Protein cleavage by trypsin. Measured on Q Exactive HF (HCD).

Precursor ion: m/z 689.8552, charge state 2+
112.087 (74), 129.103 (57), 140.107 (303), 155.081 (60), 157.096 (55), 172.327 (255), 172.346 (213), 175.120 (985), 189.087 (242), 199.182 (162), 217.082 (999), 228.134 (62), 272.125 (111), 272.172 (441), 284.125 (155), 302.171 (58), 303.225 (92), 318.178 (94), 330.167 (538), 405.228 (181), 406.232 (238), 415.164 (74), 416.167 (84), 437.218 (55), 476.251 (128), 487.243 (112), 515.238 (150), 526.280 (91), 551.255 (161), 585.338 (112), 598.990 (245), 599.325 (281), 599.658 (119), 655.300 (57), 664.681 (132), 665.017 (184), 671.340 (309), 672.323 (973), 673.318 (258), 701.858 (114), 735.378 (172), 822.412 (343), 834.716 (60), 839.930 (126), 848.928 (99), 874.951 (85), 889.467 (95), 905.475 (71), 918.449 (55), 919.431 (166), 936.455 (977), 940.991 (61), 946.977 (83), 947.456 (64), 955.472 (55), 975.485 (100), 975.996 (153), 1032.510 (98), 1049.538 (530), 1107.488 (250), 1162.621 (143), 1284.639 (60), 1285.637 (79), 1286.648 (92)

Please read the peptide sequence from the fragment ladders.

The precursor ion (m/z 689.8552, charge 2+) has a neutral mass of 1377.696 Da.

Start at 19.018 (water plus a proton) and follow the y series from the C-terminus:
y1 175.120: +156.102 = R
y3 437.218: +262.098 = perhaps D + F, or M + M (order unknown)
y4 551.255: +114.037 = N
y? 735.378: +184.123 = perhaps A + L/I (order unknown)
y? 822.412: +87.034 = S
y? 936.455: +114.043 = N
y? 1049.538: +113.083 = L/I
y? 1162.621: +113.083 = L/I
MH+ exceeds the last y ion by 216.08, corresponding to perhaps C + L/I, or D + T, or E + S (order unknown)

The b ions, taken from the N-terminus, build up from a proton (1.007):
b2 217.082: +216.075 = perhaps C + L/I, or D + T, or E + S (order unknown)
b3 330.167: +113.085 = L/I

What the steps support is <gap 216.075>LLNS<gap 184.123>N<gap 262.098>R; they leave the rest open. Any L could be I.

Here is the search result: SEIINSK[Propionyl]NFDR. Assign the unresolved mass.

216.075 Da is SE, whose residues add up to 216.075.
184.123 Da is K[Propionyl], whose residues add up to 184.121.
262.098 Da is FD, whose residues add up to 262.095.
Whole peptide: calculated 1377.689 Da, measured 1377.696.

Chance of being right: 0.90
Ion assignments:
| m/z | ion |
|---|---|
| 112.087 | immonium R-NH3 |
| 175.120 | y1 |
| 189.087 | a2 |
| 217.082 | b2 |
| 228.134 | internal IN |
| 302.171 | a3 |
| 330.167 | b3 |
| 437.218 | y3 |
| 551.255 | y4 |
| 735.378 | y5 |
| 822.412 | y6 |
| 918.449 | y7-H2O |
| 919.431 | y7-NH3 |
| 936.455 | y7 |
| 1032.510 | y8-NH3 |
| 1049.538 | y8 |
| 1162.621 | y9 |